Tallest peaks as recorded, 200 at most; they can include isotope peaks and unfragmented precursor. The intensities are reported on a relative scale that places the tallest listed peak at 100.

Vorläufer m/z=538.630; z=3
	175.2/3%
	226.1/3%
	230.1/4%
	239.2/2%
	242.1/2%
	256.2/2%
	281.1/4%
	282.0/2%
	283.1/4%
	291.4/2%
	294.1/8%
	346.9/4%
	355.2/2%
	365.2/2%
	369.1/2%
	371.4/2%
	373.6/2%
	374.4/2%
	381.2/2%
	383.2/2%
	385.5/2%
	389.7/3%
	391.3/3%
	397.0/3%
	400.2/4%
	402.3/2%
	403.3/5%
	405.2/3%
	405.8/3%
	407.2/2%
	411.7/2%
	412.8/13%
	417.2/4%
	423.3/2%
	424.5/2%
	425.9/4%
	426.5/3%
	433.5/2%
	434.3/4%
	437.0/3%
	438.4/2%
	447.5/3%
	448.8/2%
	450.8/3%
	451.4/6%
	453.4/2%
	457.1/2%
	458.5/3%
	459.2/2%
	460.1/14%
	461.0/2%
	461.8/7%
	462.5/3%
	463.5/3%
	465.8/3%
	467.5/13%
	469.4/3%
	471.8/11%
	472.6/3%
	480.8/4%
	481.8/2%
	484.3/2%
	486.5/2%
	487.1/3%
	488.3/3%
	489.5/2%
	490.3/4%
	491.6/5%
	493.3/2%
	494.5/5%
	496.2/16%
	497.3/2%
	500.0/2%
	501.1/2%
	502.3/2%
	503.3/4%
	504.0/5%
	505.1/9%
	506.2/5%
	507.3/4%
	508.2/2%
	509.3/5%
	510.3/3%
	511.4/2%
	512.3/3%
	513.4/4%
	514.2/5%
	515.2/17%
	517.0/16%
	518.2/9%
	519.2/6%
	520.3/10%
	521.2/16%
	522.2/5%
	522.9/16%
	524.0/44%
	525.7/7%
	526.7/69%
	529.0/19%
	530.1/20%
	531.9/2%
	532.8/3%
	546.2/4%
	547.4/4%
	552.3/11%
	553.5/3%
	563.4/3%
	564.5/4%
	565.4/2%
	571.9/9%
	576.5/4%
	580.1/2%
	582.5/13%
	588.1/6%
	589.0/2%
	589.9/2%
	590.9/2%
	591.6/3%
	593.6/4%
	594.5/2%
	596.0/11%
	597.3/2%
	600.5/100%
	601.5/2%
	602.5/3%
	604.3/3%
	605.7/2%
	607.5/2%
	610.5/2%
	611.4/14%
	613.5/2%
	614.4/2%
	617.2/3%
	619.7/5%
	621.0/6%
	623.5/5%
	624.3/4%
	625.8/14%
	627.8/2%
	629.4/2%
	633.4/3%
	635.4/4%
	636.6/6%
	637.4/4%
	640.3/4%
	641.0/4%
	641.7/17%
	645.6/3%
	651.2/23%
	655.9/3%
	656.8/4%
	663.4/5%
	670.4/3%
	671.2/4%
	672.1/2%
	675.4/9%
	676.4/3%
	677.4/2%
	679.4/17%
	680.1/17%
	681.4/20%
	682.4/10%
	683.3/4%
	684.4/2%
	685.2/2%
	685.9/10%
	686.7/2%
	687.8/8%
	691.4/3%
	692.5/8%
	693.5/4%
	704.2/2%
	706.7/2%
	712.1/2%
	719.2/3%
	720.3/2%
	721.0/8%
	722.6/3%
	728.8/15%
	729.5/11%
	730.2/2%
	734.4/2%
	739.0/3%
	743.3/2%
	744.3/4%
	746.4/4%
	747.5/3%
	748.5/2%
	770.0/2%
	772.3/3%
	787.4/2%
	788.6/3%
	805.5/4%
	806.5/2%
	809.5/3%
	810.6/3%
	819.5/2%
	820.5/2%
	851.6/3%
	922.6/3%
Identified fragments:
467.5: b8^2
496.2: y11^3
515.2: y12^3
517.0: y8-18^2
522.9: b9-18^2
552.3: y4
553.5: y4+i
582.5: y9^2 or b10^2
679.4: y10^2
681.4: y5
682.4: y5+i
692.5: b6
693.5: b6+i
805.5: b7
806.5: b7+i
Ranked matches: {"AGKH[Carbamidomethyl]LQLKETFER": "possible", "AGK[Carbamidomethyl]HLQLKETFER": "unlikely", "[Carbamidomethyl]-AGKHLQLKETFER": "unlikely"}
Measured neutral mass: 1612.868 Da

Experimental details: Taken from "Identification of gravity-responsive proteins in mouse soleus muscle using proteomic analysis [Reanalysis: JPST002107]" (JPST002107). Biological source: Mus musculus. Sample conditions: strain: C57BL/6J; material: soleus muscle; treatment: hypergravity. Digested with trypsin. What were the spectra measured on? LTQ Orbitrap Elite. Fragment masses are of low resolution, good to about 0.5 m/z.